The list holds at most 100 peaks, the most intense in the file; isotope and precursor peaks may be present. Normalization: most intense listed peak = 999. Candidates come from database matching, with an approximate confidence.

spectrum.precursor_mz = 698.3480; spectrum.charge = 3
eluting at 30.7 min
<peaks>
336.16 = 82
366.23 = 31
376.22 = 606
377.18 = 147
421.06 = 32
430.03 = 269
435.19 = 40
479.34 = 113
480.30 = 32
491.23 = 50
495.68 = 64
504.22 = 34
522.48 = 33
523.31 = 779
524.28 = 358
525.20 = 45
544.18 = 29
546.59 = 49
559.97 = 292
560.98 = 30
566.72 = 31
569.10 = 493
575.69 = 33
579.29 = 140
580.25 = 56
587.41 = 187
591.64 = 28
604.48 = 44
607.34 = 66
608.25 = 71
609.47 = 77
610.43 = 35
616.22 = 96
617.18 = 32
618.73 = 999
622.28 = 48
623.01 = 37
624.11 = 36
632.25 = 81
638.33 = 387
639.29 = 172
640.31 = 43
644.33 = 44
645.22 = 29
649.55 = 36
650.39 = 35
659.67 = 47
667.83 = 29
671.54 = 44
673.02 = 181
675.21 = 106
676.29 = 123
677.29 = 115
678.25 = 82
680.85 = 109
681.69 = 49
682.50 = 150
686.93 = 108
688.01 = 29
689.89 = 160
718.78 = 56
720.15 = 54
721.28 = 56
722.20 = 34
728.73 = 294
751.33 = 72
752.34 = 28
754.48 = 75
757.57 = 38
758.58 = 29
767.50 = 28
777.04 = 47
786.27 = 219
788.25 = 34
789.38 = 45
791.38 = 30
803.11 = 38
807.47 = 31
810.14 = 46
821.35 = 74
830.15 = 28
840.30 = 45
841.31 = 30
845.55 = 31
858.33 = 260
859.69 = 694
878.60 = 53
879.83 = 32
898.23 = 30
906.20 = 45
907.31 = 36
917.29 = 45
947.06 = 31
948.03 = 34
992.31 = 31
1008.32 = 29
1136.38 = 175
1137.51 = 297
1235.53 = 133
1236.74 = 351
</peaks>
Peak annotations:
ion	m/z
y1+	376.22
y2+	523.31
y3+	638.33
y5+	858.33
y6++	479.34
b2+	579.29
b3+	676.29
b4+	791.38
b7+	1136.38
b7++	569.10
b8+	1235.53
b8++	618.73
b10++	728.73
b11++	786.27
b12++	859.69
b7-H2O++	559.97
y1+ iso1	377.18
y2+ iso1	524.28
b2+ iso1	580.25
y3+ iso1	639.29
ID: [TMT6plex]-YWPDDTEVYGDFK[TMT6plex] - confident, 99%
Chemical formula: C93[13C]8H139N17[15N]2O29
Explained intensity: 56%
Bond coverage: 8 of 12
Protein: Receptor-type tyrosine-protein phosphatase kappa (PTPRK, Q15262)
Location: 998-1010
Organism: Homo sapiens
Neutral mass: 2092.022 Da

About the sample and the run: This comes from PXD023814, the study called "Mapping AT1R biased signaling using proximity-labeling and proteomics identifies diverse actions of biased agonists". The biological material was derived from Homo sapiens. The sample: material: cells (streptavidin-enriched proximity-labeled proteins); genotype: doxycycline-inducible AT1R-APEX overexpression; extract: biotin-streptavidin enrichment; method: TMT multiplexed labeling, Orbitrap. Digested with trypsin. Fragmentation technique: CID. Fragment masses are of low resolution, good to about 0.5 m/z.